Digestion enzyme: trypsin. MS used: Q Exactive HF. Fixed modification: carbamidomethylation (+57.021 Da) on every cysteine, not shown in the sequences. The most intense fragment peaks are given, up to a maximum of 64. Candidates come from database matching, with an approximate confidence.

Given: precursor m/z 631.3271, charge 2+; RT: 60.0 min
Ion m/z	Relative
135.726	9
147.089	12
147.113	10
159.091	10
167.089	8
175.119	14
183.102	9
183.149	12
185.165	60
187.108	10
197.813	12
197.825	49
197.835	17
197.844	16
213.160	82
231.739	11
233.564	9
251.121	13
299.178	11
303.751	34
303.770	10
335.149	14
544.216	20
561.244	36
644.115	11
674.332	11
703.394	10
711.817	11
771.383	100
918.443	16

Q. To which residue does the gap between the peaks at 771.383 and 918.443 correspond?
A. The match is phenylalanine (F): gap 147.060, residue mass 147.068.

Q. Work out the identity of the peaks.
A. y1 (175.119), a2 (185.165), b2 (213.160), y2 (335.149), y4-NH3 (544.216), y4 (561.244), y5 (674.332), y6 (771.383), y7 (918.443)

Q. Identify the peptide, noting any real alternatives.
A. VLMFPLPECR (very strong, 99%)

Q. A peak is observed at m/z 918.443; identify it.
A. The signal at m/z 918.443 corresponds to y7, namely the last 7 residues (FPLPECR), charge 1+.

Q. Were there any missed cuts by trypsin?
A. The peptide contains none.

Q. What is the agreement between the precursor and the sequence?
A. Calculation gives m/z 631.3252, hence an error of +3.0 ppm.

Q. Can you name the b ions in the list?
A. b2.